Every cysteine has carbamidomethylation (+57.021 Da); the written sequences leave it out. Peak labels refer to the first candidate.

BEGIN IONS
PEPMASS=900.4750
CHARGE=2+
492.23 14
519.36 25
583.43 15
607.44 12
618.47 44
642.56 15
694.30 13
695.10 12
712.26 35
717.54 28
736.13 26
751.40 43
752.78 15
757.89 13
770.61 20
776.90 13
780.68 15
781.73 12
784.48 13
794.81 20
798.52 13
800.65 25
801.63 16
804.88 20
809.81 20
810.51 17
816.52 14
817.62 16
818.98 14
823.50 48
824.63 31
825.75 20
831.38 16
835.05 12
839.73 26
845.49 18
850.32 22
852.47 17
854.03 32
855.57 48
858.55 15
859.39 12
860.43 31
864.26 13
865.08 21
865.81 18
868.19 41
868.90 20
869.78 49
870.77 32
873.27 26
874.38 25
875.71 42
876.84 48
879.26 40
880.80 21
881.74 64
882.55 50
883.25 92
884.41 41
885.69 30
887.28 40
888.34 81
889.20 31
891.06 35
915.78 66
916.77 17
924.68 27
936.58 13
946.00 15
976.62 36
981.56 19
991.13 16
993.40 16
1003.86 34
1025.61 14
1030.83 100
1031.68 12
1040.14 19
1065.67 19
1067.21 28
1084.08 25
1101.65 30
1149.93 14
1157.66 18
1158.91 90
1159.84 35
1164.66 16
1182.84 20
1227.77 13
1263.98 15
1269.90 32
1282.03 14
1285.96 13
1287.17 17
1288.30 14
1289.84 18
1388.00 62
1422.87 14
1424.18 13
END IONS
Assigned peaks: y5+ (519.36), y6+ +V (618.47), y7+ +V (717.54), y9+ +PT (915.78), y10+ +D (1030.83), y11+ +A (1101.65), y12+ +G (1158.91), y14+ +TQ (1388.00), b6+ (642.56), b8+ +GA (770.61), b9+ +D (885.69), b12+ +PTV (1182.84), b13+ +V (1282.03), b8-H2O+ (752.78), b13-H2O+ (1263.98), y8-H2O+ or y16++ (800.65), y9+ 13C (916.77), y10+ 13C (1031.68), y12+ 13C (1159.84)
Assignment: VTVITQGADPTVVAEDGK 99%
PTMs: none; Molecular formula: C77H130N20O29; Theoretical neutral mass: 1798.9313 Da; Precursor error: +2.3 ppm; Matched intensity: 25%; Bond coverage: 8 of 17; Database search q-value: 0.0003; Measured neutral mass: 1798.935 Da; Order not shown by the fragments: V1-I4, T5-Q6, P10-T11, A14-K18

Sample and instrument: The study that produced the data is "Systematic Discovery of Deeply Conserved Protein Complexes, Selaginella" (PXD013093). Biological source: Selaginella moellendorffii. Sample details: run type: fraction series; material: green tissue; extract: native protein extract, size exclusion chromatography; fraction: SEC fraction 30. The digestion used trypsin. Acquired on Orbitrap Fusion Lumos. Expect fragment mass errors of up to 0.5 m/z.